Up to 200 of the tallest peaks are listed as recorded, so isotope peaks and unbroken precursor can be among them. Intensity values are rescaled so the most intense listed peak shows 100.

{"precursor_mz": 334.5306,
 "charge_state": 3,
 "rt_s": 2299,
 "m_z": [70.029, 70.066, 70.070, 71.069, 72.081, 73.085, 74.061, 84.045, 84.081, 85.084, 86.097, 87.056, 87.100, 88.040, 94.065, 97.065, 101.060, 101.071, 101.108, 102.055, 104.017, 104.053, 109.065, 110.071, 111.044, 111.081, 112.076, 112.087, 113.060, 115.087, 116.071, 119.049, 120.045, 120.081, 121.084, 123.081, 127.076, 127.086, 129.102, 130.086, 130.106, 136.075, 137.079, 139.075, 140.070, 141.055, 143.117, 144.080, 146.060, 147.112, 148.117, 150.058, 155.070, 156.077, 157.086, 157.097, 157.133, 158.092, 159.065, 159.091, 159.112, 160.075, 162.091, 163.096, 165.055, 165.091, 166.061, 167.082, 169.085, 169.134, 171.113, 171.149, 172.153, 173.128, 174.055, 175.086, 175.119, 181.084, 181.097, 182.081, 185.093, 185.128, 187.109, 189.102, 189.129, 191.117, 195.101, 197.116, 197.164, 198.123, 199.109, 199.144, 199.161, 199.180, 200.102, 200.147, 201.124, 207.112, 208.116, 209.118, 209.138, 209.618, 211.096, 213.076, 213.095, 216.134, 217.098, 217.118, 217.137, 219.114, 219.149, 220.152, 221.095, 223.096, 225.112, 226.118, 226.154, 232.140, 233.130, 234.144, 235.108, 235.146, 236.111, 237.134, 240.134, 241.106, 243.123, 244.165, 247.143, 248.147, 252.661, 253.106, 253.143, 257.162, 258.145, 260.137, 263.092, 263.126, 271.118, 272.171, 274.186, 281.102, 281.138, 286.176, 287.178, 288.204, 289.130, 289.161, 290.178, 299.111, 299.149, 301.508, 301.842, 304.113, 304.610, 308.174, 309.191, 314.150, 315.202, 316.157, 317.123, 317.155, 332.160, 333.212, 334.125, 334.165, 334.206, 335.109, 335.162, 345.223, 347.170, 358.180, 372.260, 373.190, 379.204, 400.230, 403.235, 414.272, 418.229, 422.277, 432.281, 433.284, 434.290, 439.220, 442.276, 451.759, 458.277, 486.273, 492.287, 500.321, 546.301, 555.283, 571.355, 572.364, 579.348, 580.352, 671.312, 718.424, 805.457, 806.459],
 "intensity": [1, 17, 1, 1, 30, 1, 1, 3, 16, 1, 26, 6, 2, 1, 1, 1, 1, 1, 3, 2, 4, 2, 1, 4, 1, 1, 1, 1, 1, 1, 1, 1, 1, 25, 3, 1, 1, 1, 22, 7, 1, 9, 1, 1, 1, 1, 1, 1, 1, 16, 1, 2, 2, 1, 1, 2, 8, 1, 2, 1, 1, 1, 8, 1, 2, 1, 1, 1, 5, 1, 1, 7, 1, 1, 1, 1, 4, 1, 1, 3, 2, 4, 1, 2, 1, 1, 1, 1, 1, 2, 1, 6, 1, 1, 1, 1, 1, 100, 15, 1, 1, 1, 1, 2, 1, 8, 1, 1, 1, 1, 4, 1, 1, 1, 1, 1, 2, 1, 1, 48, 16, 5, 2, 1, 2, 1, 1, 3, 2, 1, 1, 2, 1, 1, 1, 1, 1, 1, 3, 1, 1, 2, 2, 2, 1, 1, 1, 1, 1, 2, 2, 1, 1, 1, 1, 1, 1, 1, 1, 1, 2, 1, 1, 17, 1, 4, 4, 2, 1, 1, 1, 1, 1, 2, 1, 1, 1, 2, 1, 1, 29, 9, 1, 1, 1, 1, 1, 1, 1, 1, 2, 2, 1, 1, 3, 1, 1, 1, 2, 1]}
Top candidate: VPSFAQKPK, 0.99
Formula: C47H76N12O12
Calculated monoisotopic mass: 1000.5706 Da
Intensity explained: 25%
Bond coverage: 8 of 8
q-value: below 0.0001
From protein: Cyclin-G-associated kinase (Gak, Q99KY4)
Fragment assignments:
- y1, 147.112
- y1++, 74.061
- y2, 244.165
- y3, 372.260
- y4, 500.321
- y5, 571.355
- y6, 718.424
- y7, 805.457
- y7++, 403.235
- y8++, 451.759
- y8+++, 301.508
- y1-H2O, 129.102
- y1-NH3, 130.086
- y2-H2O, 226.154
- a2, 169.134
- immonium P, 70.066
- immonium V, 72.081
- immonium Q-NH3, 84.045
- immonium K-NH3, 84.081
- immonium Q, 101.071
- immonium K, 101.108
- immonium F, 120.081
- immonium P 13C, 71.069
- immonium V 13C, 73.085
- immonium K-NH3 13C, 85.084
- immonium F 13C, 121.084
- y1-H2O 13C, 130.106
- y1 13C, 148.117
- y8+++ 13C, 301.842
- y7 13C, 806.459

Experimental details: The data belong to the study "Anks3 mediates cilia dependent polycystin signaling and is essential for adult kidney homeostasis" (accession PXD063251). Organism(s): Mus musculus. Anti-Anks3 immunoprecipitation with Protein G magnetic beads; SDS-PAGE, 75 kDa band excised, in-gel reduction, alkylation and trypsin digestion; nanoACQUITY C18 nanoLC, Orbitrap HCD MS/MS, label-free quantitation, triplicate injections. Sample conditions: strain: Pkd1 flox/flox; Pax8rtTA; TetOCre; material: primary kidney cell culture; extract: anti-Anks3 immunoprecipitate, 75 kDa gel band. Protein digestion was performed with trypsin. Instrument | Q Exactive Plus.